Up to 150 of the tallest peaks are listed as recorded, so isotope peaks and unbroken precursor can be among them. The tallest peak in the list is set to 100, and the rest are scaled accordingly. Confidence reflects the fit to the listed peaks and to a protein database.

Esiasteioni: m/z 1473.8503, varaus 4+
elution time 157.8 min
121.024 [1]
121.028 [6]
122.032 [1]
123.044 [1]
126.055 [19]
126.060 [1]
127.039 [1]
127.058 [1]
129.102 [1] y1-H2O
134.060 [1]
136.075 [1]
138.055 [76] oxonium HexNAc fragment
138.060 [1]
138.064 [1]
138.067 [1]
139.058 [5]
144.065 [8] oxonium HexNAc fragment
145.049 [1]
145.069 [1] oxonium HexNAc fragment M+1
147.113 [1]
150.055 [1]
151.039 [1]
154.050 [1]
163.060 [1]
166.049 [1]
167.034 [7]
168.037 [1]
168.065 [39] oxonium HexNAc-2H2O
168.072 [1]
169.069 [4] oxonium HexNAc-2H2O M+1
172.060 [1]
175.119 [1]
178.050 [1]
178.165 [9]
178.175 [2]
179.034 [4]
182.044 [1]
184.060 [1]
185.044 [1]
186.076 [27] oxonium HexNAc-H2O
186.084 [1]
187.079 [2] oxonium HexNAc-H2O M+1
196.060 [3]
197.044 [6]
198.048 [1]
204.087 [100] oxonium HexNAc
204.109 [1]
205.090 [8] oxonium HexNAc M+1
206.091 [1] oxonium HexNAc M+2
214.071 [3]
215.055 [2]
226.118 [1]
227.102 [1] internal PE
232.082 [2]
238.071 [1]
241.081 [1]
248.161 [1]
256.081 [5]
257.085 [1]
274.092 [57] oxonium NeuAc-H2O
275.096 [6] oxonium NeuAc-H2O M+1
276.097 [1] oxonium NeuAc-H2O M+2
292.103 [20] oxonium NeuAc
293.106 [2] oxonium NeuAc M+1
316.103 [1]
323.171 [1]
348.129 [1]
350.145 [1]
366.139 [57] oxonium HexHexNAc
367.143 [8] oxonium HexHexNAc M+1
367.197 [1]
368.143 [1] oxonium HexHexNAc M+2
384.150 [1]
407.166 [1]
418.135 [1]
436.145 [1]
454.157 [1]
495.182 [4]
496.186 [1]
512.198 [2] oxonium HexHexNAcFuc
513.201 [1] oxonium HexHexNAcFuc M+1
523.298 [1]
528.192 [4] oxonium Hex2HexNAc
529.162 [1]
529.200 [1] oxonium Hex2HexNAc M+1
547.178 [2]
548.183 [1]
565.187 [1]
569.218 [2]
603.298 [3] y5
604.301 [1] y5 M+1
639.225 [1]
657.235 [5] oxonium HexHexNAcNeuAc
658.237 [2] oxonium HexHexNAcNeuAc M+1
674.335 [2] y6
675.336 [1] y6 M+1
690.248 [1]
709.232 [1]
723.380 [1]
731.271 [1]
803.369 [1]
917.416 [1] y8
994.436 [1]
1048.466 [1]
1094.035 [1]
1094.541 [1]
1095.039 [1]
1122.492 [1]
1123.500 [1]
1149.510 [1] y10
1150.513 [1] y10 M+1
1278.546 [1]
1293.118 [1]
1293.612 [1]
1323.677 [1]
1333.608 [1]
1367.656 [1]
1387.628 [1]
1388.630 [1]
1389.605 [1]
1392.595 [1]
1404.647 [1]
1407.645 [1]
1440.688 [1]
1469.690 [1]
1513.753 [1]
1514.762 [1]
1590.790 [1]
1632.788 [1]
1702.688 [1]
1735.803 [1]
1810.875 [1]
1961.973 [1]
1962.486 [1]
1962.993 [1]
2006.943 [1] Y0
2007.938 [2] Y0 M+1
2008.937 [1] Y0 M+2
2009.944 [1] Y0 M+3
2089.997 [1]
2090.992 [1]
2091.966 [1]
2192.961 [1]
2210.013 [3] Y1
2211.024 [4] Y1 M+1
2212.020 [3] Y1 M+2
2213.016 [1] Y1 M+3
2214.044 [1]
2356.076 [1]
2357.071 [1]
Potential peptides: {"AVISMLNETMNEAPEETK, glycosylated (about 3883 Da of glycan, composition uncertain), taking the precursor as the M+2 isotope peak": "strong, 90%"}
Measured neutral mass: 5891.372 Da

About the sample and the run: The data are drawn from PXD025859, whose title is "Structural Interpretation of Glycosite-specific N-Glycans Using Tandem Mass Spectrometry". Recorded for this sample: organism: Mus musculus; material: brain; treatment: untreated; extract: C18 desalting, MAX then HILIC glycopeptide enrichment. Digestion enzyme: trypsin. Instrument: Orbitrap Fusion Lumos, HCD.